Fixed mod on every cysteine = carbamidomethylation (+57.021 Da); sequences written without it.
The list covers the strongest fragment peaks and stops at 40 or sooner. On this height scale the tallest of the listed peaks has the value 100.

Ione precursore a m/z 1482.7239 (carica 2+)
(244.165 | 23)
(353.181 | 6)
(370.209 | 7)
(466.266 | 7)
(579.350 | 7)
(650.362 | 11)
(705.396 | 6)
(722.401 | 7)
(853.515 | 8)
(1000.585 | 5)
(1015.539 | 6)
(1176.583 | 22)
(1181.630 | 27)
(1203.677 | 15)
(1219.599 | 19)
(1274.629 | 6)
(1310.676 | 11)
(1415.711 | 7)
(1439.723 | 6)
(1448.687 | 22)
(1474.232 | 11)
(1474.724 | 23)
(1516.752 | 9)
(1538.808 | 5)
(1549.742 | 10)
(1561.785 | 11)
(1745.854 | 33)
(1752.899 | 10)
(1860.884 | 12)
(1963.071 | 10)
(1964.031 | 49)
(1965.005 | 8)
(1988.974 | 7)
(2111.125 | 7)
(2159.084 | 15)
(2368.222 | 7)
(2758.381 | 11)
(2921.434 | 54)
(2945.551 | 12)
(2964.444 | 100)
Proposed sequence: (+43.01)-YGSLNLDGLKDPVTPEAWNEMFSIPK
Match confidence: unlikely, 30%
Alternative assignments: something unlisted (likely, 70%)
Neutral mass: 2963.433 Da
Fragment annotation:
244.165 → y2
722.401 → y6
1219.599 → b11
1415.711 → b13
1448.687 → y12
1474.232 → parent-NH3 2+
1474.724 → parent-NH3 2+ isotope
1516.752 → b14
1549.742 → y13
1745.854 → y15
1860.884 → y16
1988.974 → y17
2159.084 → y19
2758.381 → y25
2964.444 → parent

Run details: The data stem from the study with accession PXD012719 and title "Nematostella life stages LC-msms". Taxon: Nematostella vectensis. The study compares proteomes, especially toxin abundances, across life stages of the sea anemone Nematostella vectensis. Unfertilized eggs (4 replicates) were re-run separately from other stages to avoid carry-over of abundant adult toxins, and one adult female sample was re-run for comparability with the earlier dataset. Digestion was done with trypsin. MS used: Q Exactive. These are deconvoluted peaks, so an ion of higher charge, the precursor included, can appear at its 1+ m/z.